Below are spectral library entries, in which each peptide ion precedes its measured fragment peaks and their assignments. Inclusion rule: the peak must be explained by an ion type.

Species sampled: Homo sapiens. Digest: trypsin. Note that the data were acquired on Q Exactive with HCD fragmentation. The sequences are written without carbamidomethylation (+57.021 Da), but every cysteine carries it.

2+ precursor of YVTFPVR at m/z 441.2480
mz=120.081 int=11 <imm(F)>
mz=136.076 int=100 <imm(Y)>
mz=158.092 int=5 <y1-17>
mz=169.133 int=7 <internal PV-28>
mz=173.129 int=5 <internal VT-28>
mz=175.119 int=12 <y1>
mz=197.129 int=10 <internal PV>
mz=201.124 int=2 <internal VT>
mz=221.128 int=6 <internal TF-28>
mz=235.144 int=62 <a2>
mz=249.124 int=2 <internal TF>
mz=257.161 int=1 <y2-17>
mz=263.139 int=10 <b2>
mz=346.178 int=2 <b3-18>
mz=354.214 int=12 <y3-17>
mz=364.187 int=1 <b3>
mz=371.240 int=16 <y3>
mz=501.285 int=1 <y4-17>
mz=518.308 int=10 <y4>
mz=602.335 int=1 <y5-17>
mz=619.357 int=58 <y5>
mz=700.416 int=2 <y6-18>
mz=718.425 int=7 <y6>
Estimated confidence: 0.99